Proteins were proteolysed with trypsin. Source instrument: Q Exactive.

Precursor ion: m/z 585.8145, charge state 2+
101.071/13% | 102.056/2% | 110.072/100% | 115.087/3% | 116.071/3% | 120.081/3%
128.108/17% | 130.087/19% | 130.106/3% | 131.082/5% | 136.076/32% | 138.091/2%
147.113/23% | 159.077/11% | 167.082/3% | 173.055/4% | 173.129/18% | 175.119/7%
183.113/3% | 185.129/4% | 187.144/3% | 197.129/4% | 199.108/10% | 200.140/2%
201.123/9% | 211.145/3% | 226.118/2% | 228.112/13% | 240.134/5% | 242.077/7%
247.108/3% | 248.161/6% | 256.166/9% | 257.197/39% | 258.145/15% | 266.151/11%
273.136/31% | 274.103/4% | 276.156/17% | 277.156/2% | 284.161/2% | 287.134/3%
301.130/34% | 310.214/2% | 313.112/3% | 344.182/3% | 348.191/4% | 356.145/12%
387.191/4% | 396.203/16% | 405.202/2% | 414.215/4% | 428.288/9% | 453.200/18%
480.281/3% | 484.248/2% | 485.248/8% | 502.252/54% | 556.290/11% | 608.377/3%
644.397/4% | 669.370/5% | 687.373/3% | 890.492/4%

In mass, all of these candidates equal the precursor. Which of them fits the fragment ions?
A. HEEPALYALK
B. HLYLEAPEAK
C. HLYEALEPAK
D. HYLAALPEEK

Candidate D: HYLAALPEEK. Matched b and y fragment ions: 1 for A, 3 for B, 2 for C and 9 for D.

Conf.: confident
What each peak is:
  102.056 Imm-E
  110.072 Imm-H
  130.087 y1-NH3
  136.076 Imm-Y
  147.113 y1
  185.129 internal LA
  211.145 internal LP
  256.166 internal LAA
  258.145 y2-H2O
  273.136 a2
  276.156 y2
  277.156 internal YL
  301.130 b2
  348.191 internal YLA
  356.145 internal PEE
  387.191 y3-H2O
  396.203 b3-H2O
  405.202 y3
  414.215 b3
  485.248 b4
  502.252 y4
  556.290 b5
  669.370 b6